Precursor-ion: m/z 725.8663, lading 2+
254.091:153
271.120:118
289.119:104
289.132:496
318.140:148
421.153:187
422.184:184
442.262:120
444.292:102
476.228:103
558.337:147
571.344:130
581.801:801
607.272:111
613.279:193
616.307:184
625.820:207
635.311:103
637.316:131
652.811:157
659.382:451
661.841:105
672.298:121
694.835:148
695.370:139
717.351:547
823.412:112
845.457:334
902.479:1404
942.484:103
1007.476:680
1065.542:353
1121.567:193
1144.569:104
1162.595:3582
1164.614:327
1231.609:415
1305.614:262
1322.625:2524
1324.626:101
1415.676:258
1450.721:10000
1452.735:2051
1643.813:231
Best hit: KC(cam)PYGWTNLGVR, probability 99%
Mods: carbamidomethylation on C2
Monoisotopic mass: 1449.7187 Da
Error: -0.5 ppm
Explained intensity: 75%
Cleavages seen: 8 of 11
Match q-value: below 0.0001
Residues whose order the peaks leave open: L9-R12
Marked peaks: 444.292 = y4 | 558.337 = y5 | 659.382 = y6 | 845.457 = y7 | 902.479 = y8 | 1065.542 = y9 | 1162.595 = y10 | 581.801 = y10(2+) | 1322.625 = y11 | 289.132 = b2 | 652.811 = y11-H2O(2+) | 271.120 = b2-H2O | 717.351 = precursor-NH3(2+) | 1450.721 = precursor | 421.153 = internal-C(cam)PY

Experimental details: Cleaved with trypsin. MS/MS acquired on timsTOF Pro.